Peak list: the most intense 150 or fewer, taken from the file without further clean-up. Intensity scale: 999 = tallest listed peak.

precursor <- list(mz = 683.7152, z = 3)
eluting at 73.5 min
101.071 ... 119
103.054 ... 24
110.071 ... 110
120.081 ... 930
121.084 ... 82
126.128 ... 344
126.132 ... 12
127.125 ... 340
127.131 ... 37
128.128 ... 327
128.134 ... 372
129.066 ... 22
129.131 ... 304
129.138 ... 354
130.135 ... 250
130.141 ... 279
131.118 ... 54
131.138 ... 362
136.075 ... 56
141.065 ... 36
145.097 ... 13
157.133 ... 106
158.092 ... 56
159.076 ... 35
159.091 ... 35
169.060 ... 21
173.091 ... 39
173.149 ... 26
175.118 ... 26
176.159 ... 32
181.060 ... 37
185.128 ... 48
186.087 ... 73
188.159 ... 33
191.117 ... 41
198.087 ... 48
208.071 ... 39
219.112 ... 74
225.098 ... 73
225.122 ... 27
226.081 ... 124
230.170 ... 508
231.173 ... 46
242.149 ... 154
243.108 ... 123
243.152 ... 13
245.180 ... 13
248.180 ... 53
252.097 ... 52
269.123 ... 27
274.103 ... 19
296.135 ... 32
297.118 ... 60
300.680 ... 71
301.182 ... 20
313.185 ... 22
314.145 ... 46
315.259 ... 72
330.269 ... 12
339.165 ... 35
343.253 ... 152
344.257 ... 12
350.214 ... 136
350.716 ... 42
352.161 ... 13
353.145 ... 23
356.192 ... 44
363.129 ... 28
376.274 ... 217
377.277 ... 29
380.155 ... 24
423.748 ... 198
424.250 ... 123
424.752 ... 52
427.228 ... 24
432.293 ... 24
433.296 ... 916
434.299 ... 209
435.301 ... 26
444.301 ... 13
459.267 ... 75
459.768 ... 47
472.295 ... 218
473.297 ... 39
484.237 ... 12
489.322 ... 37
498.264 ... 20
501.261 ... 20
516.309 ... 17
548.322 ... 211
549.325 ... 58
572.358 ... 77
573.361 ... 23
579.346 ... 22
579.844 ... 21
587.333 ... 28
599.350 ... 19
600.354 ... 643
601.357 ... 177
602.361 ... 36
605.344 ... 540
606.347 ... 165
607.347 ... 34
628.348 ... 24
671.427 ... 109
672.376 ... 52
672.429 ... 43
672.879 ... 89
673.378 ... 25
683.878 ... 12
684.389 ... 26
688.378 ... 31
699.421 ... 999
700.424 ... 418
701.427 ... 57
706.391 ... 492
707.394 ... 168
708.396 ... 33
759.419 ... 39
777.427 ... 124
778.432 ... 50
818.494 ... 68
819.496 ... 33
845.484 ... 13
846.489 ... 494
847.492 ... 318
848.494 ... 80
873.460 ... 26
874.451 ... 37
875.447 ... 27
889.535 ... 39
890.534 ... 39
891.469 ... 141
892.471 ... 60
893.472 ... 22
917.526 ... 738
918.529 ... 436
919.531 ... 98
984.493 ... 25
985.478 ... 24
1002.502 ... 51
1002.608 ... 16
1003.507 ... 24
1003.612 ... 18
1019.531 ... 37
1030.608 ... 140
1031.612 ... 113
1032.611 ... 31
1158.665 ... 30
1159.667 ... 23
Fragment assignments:
699.421 b4
120.081 Imm-F
433.296 y2
917.526 b6
600.354 b3
605.344 y4
230.170 whole tag
846.489 b5
706.391 y5
918.529 b6 iso1
700.424 b4 iso1
128.134 tag reporter
131.138 tag reporter
129.138 tag reporter
126.128 tag reporter
127.125 tag reporter
128.128 tag reporter
847.492 b5 iso1
129.131 tag reporter
130.141 tag reporter
130.135 tag reporter
472.295 b2
376.274 y1
548.322 y3
434.299 y2 iso1
601.357 b3 iso1
707.394 y5 iso1
606.347 y4 iso1
242.149 internal-LQ
343.253 b1
891.469 y7
1030.608 b7
777.427 y6
243.108 internal-QN
101.071 Imm-Q
1031.612 b7 iso1
671.427 a4
157.133 internal-AL-CO
919.531 b6 iso2
121.084 Imm-F iso1
848.494 b5 iso2
572.358 a3
219.112 internal-FA
186.087 internal-NA
315.259 a1
818.494 a5
892.471 y7 iso1
549.325 y3 iso1
701.427 b4 iso2
158.092 internal-NA-CO
1002.502 y8-NH3
778.432 y6 iso1
185.128 internal-AL
231.173 whole tag iso1
314.145 internal-QNA
356.192 internal-LQN
672.429 a4 iso1
191.117 internal-FA-CO
759.419 y6-H2O
889.535 a6
473.297 b2 iso1
890.534 a6 iso1
173.091 internal-AT
874.451 y7-NH3
1019.531 y8
127.131 tag reporter
602.361 b3 iso2
141.065 internal-TG-H2O
159.076 internal-TG
607.347 y4 iso2
708.396 y5 iso2
819.496 a5 iso1
1032.611 b7 iso2
688.378 y5-H2O
1158.665 b8
377.277 y1 iso1
587.333 y4-H2O
875.447 y7-NH3 iso1
873.460 y7-H2O
435.301 y2 iso2
1003.507 y8-NH3 iso1
427.228 internal-ALQN
1159.667 b8 iso1
573.361 a3 iso1
313.185 internal-ALQ
893.472 y7 iso2
501.261 y8-H2O++
274.103 internal-TGD
1003.612 a7 iso1
1002.608 a7
243.152 internal-LQ iso1
444.301 a2
145.097 internal-AT-CO
126.132 tag reporter
344.257 b1 iso1
Best candidate: [TMT6plex]-IEQVFALQNATGDGK[TMT6plex]
Confidence: high
Modifications: a TMT 6/10/11-plex tag on the N-terminus and a TMT 6/10/11-plex tag on K15 | Calculated mass: 2048.1308 Da | Share of listed intensity explained: 86% | Bonds covered: 14 of 14 | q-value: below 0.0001 | Protein's organism: Mus musculus | Order not shown by the fragments: none

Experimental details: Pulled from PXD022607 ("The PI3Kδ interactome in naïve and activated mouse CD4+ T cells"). Sample from Mus musculus. Experimental condition: material: CD4+ T cell blasts; extract: streptavidin affinity purification; mixed: p110δ-AviTag vs control pull-down, unstimulated vs TCR-stimulated. Proteolysis: trypsin. The measurements used Q Exactive Plus as the mass spectrometer and HCD for fragmentation.